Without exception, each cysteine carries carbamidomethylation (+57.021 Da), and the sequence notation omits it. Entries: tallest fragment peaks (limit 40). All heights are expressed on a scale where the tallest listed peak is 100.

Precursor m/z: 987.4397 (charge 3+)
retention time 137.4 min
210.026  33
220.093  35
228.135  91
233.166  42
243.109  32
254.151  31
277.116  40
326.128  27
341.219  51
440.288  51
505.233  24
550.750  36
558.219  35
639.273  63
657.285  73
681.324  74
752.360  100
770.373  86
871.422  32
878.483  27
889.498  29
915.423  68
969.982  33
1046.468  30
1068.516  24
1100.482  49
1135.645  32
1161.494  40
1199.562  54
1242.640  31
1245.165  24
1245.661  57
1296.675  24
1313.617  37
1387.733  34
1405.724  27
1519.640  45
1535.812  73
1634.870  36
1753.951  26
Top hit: MGHMTVLTNDVNQTEQDMYAKFEGSN (prob. 90%)
Mods: none
Chemical formula: C123H190N34O45S3
Mass error: +6.3 ppm
Share of listed intensity explained: 54%
Bond coverage: 16 of 25
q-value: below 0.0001
Order not fixed by the main ion series: M1-H3, M4-T5, N9-D10, T14-Q16, K21-E23, S25-N26
Ion assignments: {"220.093": "y2", "243.109": "int. NQ", "277.116": "y3", "326.128": "b3", "550.750": "b10++", "558.219": "b5", "639.273": "b6-H2O", "657.285": "b6", "681.324": "y6", "752.360": "y7", "770.373": "b7", "871.422": "b8", "915.423": "y8", "1046.468": "y9", "1100.482": "b10", "1161.494": "y10", "1199.562": "b11", "1313.617": "b12", "1519.640": "y13"}

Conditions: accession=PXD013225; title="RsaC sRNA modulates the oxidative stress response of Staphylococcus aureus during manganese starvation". Species: Staphylococcus aureus. Sample conditions: material: cytoplasmic proteins; method: label-free nanoLC-MS/MS. The enzyme used for digestion was trypsin.